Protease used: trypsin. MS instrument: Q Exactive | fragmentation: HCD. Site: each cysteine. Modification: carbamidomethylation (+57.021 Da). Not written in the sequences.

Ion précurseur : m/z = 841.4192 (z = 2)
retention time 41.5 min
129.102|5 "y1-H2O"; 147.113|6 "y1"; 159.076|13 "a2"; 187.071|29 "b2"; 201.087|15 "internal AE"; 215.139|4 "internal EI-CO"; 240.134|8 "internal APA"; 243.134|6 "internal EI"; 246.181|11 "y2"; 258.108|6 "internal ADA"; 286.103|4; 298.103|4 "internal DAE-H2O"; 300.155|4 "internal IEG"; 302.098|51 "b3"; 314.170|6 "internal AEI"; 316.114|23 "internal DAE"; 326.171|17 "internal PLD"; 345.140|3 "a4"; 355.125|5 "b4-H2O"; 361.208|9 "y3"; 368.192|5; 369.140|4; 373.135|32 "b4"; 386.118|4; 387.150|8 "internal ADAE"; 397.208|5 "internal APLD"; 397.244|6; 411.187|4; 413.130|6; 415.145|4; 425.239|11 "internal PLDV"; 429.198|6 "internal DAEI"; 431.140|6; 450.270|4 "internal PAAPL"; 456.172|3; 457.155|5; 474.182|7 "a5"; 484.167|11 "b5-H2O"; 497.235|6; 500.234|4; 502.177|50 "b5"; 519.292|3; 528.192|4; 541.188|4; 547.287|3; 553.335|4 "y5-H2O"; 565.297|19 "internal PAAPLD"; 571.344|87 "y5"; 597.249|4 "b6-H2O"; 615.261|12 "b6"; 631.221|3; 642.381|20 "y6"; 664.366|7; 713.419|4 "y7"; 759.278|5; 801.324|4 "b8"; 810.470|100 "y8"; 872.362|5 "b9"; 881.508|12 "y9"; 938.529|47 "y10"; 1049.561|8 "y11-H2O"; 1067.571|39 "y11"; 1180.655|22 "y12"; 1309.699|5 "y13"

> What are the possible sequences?
DADAEIEGAPAAPLDVK
Confidence in the match: 99%
Close rivals: -